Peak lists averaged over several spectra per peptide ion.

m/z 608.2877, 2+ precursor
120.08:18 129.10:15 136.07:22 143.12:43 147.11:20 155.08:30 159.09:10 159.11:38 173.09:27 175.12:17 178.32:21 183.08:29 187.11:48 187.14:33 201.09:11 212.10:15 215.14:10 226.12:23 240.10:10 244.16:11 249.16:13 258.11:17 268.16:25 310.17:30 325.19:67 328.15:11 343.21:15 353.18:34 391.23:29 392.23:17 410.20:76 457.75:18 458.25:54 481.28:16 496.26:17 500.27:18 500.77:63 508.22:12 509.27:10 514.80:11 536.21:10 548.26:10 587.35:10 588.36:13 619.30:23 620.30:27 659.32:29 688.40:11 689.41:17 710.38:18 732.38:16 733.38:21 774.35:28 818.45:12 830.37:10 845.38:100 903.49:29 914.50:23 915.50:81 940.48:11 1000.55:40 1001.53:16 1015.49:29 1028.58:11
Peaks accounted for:
ion	m/z
y1+	147.11
y2+	310.17
y3+	496.26
y4+	659.32
y5+	774.35
y6+	845.38
y8+	1015.49
b2+	201.09
b3+	258.11
y1-H2O+	129.10
y7-H2O+	940.48
b2-H2O+	183.08
b3-H2O+	240.10
b4-H2O+	353.18
a2+	173.09
internal ADYW	536.21
imm. Y	136.07
imm. W	159.09
Sequence: EAGIADYWYK 0.99
Formula: C58H78N12O17
Matched intensity: 28%
Backbone bonds with an ion: 8 of 9
Residues whose order the peaks leave open: E1-A2

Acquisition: Organism: Escherichia coli. Ions fragmented via HCD.